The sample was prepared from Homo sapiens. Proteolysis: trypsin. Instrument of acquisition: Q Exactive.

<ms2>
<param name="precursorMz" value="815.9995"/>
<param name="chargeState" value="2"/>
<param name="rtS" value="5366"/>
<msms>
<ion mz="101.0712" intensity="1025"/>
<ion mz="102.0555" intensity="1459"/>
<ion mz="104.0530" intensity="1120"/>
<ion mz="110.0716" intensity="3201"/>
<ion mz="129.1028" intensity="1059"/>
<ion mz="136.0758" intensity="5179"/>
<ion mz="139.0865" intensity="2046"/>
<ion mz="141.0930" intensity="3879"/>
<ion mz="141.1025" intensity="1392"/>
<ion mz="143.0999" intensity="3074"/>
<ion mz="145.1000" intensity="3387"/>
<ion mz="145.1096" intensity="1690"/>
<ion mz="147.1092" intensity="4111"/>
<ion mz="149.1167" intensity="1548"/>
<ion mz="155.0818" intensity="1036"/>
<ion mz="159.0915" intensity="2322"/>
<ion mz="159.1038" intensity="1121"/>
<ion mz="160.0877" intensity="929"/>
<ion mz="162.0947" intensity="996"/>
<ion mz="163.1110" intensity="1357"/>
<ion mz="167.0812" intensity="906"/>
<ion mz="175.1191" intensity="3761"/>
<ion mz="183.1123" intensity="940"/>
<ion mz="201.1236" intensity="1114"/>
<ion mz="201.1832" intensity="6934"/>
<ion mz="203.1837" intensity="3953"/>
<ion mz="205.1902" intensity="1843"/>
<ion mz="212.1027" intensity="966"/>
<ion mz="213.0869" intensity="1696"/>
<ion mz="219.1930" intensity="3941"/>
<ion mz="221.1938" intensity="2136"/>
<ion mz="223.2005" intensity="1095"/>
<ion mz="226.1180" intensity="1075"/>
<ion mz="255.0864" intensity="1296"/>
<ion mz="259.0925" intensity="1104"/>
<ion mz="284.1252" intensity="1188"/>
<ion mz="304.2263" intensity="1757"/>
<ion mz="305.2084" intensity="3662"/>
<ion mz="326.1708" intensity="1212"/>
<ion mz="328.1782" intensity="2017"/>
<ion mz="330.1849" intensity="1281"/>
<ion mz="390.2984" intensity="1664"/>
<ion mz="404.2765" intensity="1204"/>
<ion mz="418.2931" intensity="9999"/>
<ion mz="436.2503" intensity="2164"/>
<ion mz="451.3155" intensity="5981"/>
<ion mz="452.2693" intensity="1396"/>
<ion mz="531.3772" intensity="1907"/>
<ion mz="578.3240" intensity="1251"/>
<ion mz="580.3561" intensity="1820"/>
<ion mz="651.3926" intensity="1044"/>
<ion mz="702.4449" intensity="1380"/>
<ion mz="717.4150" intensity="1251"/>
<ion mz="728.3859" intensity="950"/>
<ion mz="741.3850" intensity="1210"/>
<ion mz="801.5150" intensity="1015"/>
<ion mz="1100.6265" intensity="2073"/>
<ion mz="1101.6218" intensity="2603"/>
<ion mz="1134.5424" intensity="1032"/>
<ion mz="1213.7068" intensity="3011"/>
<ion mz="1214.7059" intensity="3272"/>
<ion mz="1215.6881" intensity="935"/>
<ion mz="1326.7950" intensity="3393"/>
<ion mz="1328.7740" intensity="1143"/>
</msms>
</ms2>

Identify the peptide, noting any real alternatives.
  [iTRAQ8plex]-LLGNVLVC[Carbamidomethyl]VLAR (prob. 99%)

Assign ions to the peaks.
m/z 175.12: y1
m/z 390.30: a1
m/z 418.29: b1
m/z 531.38: b2
m/z 702.44: b4
m/z 717.42: y6
m/z 801.52: b5
m/z 1100.63: y10
m/z 1101.62: y10 isotope
m/z 1213.71: y11
m/z 1214.71: y11 isotope

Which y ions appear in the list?
y1, y6, y10 and y11.